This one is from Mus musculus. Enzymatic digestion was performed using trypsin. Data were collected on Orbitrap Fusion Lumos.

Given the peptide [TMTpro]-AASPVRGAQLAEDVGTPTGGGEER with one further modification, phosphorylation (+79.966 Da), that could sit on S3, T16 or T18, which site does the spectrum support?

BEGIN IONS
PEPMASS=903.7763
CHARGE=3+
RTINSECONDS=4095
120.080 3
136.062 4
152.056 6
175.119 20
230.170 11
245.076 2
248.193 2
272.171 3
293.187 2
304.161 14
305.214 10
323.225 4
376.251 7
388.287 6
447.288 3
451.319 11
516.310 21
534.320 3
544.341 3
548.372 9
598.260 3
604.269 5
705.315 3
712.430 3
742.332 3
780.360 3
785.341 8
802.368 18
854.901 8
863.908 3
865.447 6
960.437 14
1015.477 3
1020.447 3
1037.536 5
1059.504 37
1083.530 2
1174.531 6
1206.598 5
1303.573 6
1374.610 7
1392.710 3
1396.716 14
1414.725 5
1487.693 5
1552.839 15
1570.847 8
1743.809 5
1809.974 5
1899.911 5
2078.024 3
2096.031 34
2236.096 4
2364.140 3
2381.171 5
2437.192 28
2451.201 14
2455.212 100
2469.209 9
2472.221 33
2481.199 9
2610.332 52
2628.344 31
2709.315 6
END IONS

Modification at S3 explains y(10) at 960.437, y(11) at 1059.504 and y(21) at 2096.031; modification at T16 does not. The modification must be on S3, not on T18, to fit y(8) at 802.368, y(11) at 1059.504 and y(21) at 2096.031. It sits on S3: [TMTpro]-AAS[Phospho]PVRGAQLAEDVGTPTGGGEER.

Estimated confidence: 99%
Interpreted peaks: y(1) 175.119 | y(2) 304.161 | y(6) 604.269 | y(7) 705.315 | y(8) 802.368 | y(10) 960.437 | y(11) 1059.504 | y(12) 1174.531 | y(13) 1303.573 | y(14) 1374.610 | y(15) 1487.693 | y(18) 1743.809 | y(19) 1899.911 | y(21) 2096.031 | b(1) 376.251 | b(2) 447.288 | y(8)-NH3 785.341 | y(21)-H2O 2078.024 | y(23)-H3PO4 2236.096 | b(3)-H3PO4 516.310 | b(5)-H3PO4 712.430 | b(13)-H3PO4 1552.839 | b(16)-H3PO4 1809.974 | parent 2709.315 | int. ED 245.076 | whole tag 305.214